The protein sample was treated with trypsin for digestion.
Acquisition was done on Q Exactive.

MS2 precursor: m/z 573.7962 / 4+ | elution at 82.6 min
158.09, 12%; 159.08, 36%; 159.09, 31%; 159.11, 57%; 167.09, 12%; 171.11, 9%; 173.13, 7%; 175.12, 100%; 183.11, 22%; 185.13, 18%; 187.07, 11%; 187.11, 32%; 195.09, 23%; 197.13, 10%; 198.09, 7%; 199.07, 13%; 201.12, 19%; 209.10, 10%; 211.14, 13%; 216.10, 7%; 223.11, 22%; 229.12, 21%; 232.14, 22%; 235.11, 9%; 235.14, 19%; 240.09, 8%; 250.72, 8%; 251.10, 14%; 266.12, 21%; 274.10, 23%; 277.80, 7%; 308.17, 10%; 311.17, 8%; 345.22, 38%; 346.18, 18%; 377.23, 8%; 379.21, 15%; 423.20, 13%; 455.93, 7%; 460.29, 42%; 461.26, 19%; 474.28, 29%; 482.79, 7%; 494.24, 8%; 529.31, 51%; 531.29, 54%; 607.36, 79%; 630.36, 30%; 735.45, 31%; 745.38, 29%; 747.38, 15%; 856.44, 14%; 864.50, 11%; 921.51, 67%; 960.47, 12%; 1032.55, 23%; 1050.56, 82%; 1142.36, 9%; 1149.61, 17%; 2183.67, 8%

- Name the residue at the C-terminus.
  R, arginine.

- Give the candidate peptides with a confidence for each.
  TGDIGHAIQSYVEGEKFSVVR, probability 0.99

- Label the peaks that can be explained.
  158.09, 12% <y1-NH3>; 159.08, 36% <b2>; 159.09, 31% <?>; 159.11, 57% <internal SV-CO>; 167.09, 12% <internal GH-CO>; 171.11, 9% <internal IG>; 173.13, 7% <?>; 175.12, 100% <y1>; 183.11, 22% <?>; 185.13, 18% <internal AI>; 187.07, 11% <internal EG>; 187.11, 32% <internal SV>; 195.09, 23% <internal GH>; 197.13, 10% <?>; 198.09, 7% <internal QS-H2O>; 199.07, 13% <?>; 201.12, 19% <internal DI-CO>; 209.10, 10% <internal HA>; 211.14, 13% <?>; 216.10, 7% <internal QS>; 223.11, 22% <internal SY-CO>; 229.12, 21% <internal DI>; 232.14, 22% <?>; 235.11, 9% <internal FS>; 235.14, 19% <?>; 240.09, 8% <?>; 250.72, 8% <?>; 251.10, 14% <internal SY>; 266.12, 21% <internal GHA>; 274.10, 23% <b3>; 277.80, 7% <?>; 308.17, 10% <internal IGH>; 311.17, 8% <?>; 345.22, 38% <?>; 346.18, 18% <?>; 377.23, 8% <?>; 379.21, 15% <internal IGHA>; 423.20, 13% <internal DIGH>; 455.93, 7% <?>; 460.29, 42% <y4>; 461.26, 19% <y8²⁺>; 474.28, 29% <?>; 482.79, 7% <?>; 494.24, 8% <?>; 529.31, 51% <?>; 531.29, 54% <?>; 607.36, 79% <y5>; 630.36, 30% <?>; 735.45, 31% <y6>; 745.38, 29% <?>; 747.38, 15% <b8-H2O>; 856.44, 14% <?>; 864.50, 11% <y7>; 921.51, 67% <y8>; 960.47, 12% <?>; 1032.55, 23% <y9-H2O>; 1050.56, 82% <y9>; 1142.36, 9% <?>; 1149.61, 17% <y10>; 2183.67, 8% <?>

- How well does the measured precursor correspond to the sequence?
  The calculated m/z comes out at 573.7959, for an error of +0.5 ppm.

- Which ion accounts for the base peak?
  You are looking at y1 at m/z 175.12, which corresponds to the last residue (R), charge 1+.